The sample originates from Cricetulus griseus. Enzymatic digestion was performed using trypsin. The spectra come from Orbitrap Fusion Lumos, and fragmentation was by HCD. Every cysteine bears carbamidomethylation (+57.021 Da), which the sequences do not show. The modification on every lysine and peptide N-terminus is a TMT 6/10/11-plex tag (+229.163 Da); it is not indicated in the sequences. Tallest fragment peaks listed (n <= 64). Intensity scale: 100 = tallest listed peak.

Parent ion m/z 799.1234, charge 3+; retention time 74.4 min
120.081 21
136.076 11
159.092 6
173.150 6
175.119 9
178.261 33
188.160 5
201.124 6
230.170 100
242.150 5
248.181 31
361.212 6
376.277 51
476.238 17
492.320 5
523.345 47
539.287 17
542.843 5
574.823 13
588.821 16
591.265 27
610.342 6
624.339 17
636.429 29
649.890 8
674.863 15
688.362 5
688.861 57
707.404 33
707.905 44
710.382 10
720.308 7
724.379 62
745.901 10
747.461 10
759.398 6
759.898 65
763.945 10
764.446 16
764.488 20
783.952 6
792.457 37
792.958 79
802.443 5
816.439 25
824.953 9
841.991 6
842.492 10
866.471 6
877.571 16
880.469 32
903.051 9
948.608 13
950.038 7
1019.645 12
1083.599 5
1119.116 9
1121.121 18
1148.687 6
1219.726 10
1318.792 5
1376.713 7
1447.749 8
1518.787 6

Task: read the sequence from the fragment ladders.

The 3+ precursor at m/z 799.1234 corresponds to a neutral mass of 2394.348 Da.

From the C-terminus, the y series, with water plus one proton (19.018) as its origin:
y1 376.277: +357.259 = K(+229.16)
y2 523.345: +147.068 = F
y3 636.429: +113.084 = L/I
y4 764.488: +128.059 = Q
y5 877.571: +113.083 = L/I
y6 948.608: +71.037 = A
y7 1019.645: +71.037 = A
y8 1148.687: +129.042 = E
y9 1219.726: +71.039 = A
y10 1318.792: +99.066 = V
Between the last y ion and the whole peptide (MH+): 1076.56 = unidentified residues

Start at 1.007 (a proton) and follow the b series from the N-terminus:
b1 361.212: +360.205 = M with the terminal +229.16
b2 476.238: +115.026 = D
b3 591.265: +115.027 = D
b4 720.308: +129.043 = E
b? 1376.713: +656.405 = unidentified residues
b? 1447.749: +71.036 = A
b? 1518.787: +71.038 = A

The complement of y 1318.792 lies 357.26 from b 720.308: K(+229.16)

It matches MDDEKVAEAALQIFK, which is 2394.344 Da by calculation. Note that the steps do not separate L from I.

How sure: confident
Fragment assignments:
120.081  immonium F
230.170  intact tag
242.150  int LQ
361.212  b1
376.277  y1
476.238  b2
523.345  y2
539.287  b5^2
588.821  b6^2
591.265  b3
624.339  b7^2
636.429  y3
688.861  b8^2
720.308  b4
724.379  b9^2
747.461  y4-NH3
759.898  b10^2
764.488  y4
816.439  b11^2
877.571  y5
880.469  b12^2
903.051  y12^2
948.608  y6
1019.645  y7
1148.687  y8
1219.726  y9
1318.792  y10
1376.713  b8
1447.749  b9
1518.787  b10